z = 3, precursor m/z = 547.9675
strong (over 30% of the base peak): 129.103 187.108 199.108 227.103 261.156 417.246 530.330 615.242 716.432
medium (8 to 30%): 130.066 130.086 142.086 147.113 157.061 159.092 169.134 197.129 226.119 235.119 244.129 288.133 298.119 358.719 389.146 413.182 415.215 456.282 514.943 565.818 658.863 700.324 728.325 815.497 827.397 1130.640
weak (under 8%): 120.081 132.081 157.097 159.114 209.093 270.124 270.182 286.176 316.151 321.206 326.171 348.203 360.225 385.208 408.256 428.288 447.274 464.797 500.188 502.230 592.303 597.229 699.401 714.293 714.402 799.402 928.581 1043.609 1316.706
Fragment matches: 147.113 [y1], 261.156 [y2], 360.225 [y3], 417.246 [y4], 530.330 [y5], 716.432 [y6], 358.719 [y6^2], 815.497 [y7], 408.256 [y7^2], 928.581 [y8], 464.797 [y8^2], 1043.609 [y9], 1130.640 [y10], 565.818 [y10^2], 1316.706 [y11], 658.863 [y11^2], 514.943 [y13^3], 197.129 [b2], 326.171 [b3], 827.397 [b7], 129.103 [y1-H2O], 130.086 [y1-NH3], 244.129 [y2-NH3], 699.401 [y6-NH3], 456.282 [y8-NH3^2], 169.134 [a2], 799.402 [a7], 157.097 [internal GV], 199.108 [internal PE-CO], 209.093 [internal PE-H2O], 227.103 [internal PE], 270.182 [internal LGV], 286.176 [internal VK[+58.0055]], 316.151 [internal SDL], 389.146 [internal WSD], 413.182 [internal PEW], 502.230 [internal WSDL], 615.242 [internal PEWSD], 728.325 [internal PEWSDL], 159.092 [immonium W]
Call: VPEWSDLVK[+58.0055]LGVNK
Est. probability: 75%
Observed mass: 1640.881 Da

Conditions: The study covers Caenorhabditis elegans and Homo sapiens. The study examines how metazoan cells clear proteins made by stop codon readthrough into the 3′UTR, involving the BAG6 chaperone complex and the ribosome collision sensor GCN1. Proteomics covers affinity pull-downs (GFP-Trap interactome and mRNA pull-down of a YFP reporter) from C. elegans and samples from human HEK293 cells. Digested with trypsin. Tandem mass spectra were obtained on Q Exactive HF by means of HCD fragmentation.